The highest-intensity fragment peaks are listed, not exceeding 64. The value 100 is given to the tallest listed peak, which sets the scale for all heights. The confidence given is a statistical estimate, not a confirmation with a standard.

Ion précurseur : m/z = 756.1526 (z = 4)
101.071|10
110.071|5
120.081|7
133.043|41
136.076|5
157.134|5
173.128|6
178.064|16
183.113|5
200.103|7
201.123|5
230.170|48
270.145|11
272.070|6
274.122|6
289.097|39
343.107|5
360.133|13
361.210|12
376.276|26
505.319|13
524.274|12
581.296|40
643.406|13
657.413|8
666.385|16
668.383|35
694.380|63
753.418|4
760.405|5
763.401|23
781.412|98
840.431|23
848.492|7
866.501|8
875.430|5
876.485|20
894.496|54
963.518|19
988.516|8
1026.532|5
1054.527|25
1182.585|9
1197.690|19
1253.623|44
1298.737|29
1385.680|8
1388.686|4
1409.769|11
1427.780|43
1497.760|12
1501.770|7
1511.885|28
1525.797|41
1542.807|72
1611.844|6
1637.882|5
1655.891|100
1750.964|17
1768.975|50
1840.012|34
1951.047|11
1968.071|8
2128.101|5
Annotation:
y1 376.276
y2 505.319
y3 668.383
y5 840.431
y6 1197.690
y7 1298.737
y8 1427.780
y9 1542.807
y10 1655.891
y11 1768.975
y12 1840.012
y13 1968.071
y14 2128.101
b1 361.210
b2 524.274
b3 581.296
b4 694.380
b5 781.412
b6 894.496
b7 1054.527
b8 1182.585
b9 1253.623
y8-H2O 1409.769
y10-H2O 1637.882
y11-H2O 1750.964
y13-NH3 1951.047
b5-H2O 763.401
b6-H2O 876.485
a4 666.385
a5 753.418
a6 866.501
a7 1026.532
internal-IS-CO 173.128
internal-IS-H2O 183.113
internal-QA 200.103
internal-IS 201.123
internal-LC[Carbamidomethyl] 274.122
internal-C[Carbamidomethyl]Q 289.097
internal-C[Carbamidomethyl]QA 360.133
imm. Q 101.071
imm. C(cam) 133.043
imm. Y 136.076
intact tag 230.170
Best hit: [TMT6plex]-MYGISLC[Carbamidomethyl]QAILDETK[TMT6plex]GDYEK[TMT6plex]
Reliability: 99%
PTMs: a TMT 6/10/11-plex tag on the N-terminus, carbamidomethylation on C7, a TMT 6/10/11-plex tag on K15 and a TMT 6/10/11-plex tag on K20 | Monoisotopic mass: 3020.5807 Da | Share of listed intensity explained: 83% | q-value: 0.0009 | Taxon: Homo sapiens | Neutral mass: 3020.581 Da | Order not shown by the fragments: G16-D17

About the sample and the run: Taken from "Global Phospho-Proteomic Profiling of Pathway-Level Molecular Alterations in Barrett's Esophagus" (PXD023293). The specimen is from Homo sapiens. Conditions of this sample: material: esophageal biopsy; multiplexed: Barrett's esophagus, paired adjacent normal and non-Barrett's control biopsies. Cleaved with trypsin. MS/MS acquired on Q Exactive HF-X. Note that fragments of known charge are reported as if singly charged.